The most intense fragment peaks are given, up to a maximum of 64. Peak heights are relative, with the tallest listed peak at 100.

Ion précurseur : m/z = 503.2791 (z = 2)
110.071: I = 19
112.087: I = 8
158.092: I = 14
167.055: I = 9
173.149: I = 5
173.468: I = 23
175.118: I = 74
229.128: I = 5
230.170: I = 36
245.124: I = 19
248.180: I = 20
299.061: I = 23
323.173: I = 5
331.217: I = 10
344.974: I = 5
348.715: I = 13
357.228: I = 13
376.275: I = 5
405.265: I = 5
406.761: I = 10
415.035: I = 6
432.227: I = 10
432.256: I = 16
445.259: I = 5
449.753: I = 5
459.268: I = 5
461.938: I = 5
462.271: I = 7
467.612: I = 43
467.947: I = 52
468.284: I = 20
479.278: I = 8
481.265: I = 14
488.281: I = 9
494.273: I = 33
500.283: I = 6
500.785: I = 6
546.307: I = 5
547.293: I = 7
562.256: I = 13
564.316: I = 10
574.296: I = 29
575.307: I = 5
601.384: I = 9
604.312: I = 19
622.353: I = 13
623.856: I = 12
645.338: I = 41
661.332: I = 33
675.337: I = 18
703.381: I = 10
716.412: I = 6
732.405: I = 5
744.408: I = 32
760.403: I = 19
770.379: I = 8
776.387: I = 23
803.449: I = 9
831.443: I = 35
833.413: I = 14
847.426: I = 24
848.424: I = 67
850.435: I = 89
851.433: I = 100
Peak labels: 175.118 (y1), 432.256 (y4), 675.337 (y6), 331.217 (b1), 445.259 (b2), 574.296 (b3), 645.338 (b4), 744.408 (b5), 831.443 (b6), 158.092 (y1-NH3), 245.124 (y2-NH3), 546.307 (a3), 716.412 (a5), 803.449 (a6), 494.273 (precursor-H2O++), 112.087 (imm. R-NH3), 230.170 (whole tag)
Interpretation: [+229.1629]-TNEAVSR
Conf.: high
Modified residues: a TMT 6/10/11-plex tag on the N-terminus
Formula: C38[13C]4H73N12[15N]O15
Calculated mass: 1004.5454 Da
Share of listed intensity explained: 32%
Protein: Glutamate carboxypeptidase-like protein (CTHT_0040340, G0S9Y6)
Position in protein: 437-443
Protein's organism: Chaetomium thermophilum
Precursor neutral mass: 1004.544 Da
Residues whose order the peaks leave open: none

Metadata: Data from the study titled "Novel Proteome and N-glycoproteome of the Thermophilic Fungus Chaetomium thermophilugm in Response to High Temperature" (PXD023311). The sample comes from Thermochaetoides thermophila. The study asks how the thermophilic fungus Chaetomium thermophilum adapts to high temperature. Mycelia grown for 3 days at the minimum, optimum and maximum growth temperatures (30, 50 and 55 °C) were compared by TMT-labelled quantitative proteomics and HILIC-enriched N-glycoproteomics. Experimental condition: strain: CGMCC 3.17990; material: mycelium; medium: CCM medium; time: 3 days growth; temperature: 30, 50 and 55 °C mixed in one TMT set; fraction: 4. The proteins underwent trypsin digestion. For these measurements the instrument was Q Exactive Plus and fragmentation was done by HCD.